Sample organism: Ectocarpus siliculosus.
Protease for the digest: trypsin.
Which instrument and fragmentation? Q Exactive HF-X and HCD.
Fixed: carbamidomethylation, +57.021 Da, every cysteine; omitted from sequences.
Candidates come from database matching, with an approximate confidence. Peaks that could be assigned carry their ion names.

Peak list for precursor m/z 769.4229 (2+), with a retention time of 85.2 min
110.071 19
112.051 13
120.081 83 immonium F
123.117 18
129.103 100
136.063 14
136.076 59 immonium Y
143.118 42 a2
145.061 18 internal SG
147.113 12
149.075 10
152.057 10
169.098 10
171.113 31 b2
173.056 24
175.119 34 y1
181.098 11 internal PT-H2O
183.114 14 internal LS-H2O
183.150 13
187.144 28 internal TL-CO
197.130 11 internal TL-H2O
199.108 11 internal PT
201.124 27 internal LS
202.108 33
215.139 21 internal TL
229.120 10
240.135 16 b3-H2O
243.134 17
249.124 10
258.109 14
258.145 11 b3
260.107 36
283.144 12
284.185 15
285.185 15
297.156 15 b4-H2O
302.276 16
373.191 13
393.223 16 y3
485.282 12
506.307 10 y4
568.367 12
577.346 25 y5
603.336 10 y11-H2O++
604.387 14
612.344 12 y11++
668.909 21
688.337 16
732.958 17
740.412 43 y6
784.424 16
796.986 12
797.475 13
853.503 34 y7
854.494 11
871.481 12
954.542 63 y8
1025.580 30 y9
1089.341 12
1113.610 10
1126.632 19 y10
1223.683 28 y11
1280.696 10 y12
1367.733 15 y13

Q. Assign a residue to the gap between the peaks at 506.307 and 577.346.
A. The gap comes to 71.039. The residue that fits is alanine (A), residue mass 71.037.

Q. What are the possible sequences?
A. GLSGPTATLYALAFR
Probability correct: 99%

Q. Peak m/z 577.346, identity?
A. m/z 577.346 represents y5, namely the last 5 residues (ALAFR), charge 1+.

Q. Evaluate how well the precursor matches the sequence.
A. Since the calculated m/z is 769.4223, the error works out to +0.8 ppm.

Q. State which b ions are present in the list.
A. b2 and b3.